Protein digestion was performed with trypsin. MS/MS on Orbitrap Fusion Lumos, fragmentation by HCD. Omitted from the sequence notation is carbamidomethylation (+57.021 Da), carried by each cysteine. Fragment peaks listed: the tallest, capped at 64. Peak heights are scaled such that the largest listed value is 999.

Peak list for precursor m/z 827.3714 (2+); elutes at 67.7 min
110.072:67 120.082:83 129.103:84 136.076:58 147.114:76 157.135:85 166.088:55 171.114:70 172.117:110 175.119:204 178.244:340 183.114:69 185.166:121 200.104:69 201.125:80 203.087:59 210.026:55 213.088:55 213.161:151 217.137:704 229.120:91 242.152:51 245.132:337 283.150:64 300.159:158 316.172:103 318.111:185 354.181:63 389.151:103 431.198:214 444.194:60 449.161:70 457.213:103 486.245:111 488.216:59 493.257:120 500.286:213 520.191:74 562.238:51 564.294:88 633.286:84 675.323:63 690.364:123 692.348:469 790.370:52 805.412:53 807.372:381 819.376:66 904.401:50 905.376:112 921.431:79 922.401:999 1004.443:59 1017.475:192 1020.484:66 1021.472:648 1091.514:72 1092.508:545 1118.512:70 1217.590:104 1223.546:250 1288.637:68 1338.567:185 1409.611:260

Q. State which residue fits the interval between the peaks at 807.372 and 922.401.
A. The step is 115.029; asparagine (N) with deamidation has residue mass 115.027 and matches it.

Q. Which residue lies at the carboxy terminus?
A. R (arginine).

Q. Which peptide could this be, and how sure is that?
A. MLADMAVN[Deamidated]DQAGFNR
Match probability: 0.99

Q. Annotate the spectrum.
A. 922.40 y8, 217.14 a2, 1021.47 y9, 1092.51 y10, 692.35 y6, 807.37 y7, 245.13 b2, 1409.61 y13, 1223.55 y11, 431.20 b4, 175.12 y1, 318.11 internal ADM, 1338.57 y12, 493.26 y4, 905.38 y8-17, 389.15 internal ADMA, 316.17 b3, 564.29 y5, 120.08 immonium F, 171.11 internal AV, 200.10 internal QA, 675.32 y6-17, 203.09 internal MA, 1004.44 y9-17, 562.24 b5, 904.40 y8-18

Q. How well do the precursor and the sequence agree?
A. Theoretical m/z = 827.3716, thus error = -0.3 ppm.